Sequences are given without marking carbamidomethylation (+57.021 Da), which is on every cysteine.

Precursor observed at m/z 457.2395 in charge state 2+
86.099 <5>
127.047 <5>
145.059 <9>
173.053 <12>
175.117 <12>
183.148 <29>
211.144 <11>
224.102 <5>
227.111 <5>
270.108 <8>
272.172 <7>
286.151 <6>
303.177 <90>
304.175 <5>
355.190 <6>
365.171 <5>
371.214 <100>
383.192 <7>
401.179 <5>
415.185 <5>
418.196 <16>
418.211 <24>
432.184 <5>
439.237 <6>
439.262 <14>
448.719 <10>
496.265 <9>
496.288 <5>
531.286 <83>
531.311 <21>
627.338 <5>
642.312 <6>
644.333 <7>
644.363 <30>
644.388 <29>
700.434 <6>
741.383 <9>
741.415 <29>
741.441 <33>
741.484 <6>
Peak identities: 175.117 y_1 +R; 303.177 y_2 +Q; 418.211 y_3 +D; 531.286 y_4 +L; 644.363 y_5 +L; 741.415 y_6 +P; 371.214 y_6^2; 173.053 b_2 +GD; 270.108 b_3 +P; 383.192 b_4 +L; 286.151 y_2-NH3; 401.179 y_3-NH3; 627.338 y_5-NH3; 145.059 a_2; 448.719 precursor-NH3^2; 183.148 internal PL-CO; 211.144 internal PL; 86.099 imm(L/I)
Peptide call: GDPLLDQR
Estimated confidence: 99%
Modified residues: none | Elemental formula: C38H64N12O14 | Calculated mass: 912.4665 Da | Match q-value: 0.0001 | Protein: U5 small nuclear ribonucleoprotein 200 kDa helicase (SNRNP200, O75643) | Location: 945-952 | Order not fixed by the main ion series: G1-D2

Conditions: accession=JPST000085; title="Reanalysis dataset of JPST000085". This one is from Homo sapiens. Conditions of this sample: strain: 585A1 induced pluripotent stem cell line; material: cells. The proteins underwent trypsin digestion. Tandem mass spectra were obtained on TripleTOF 5600.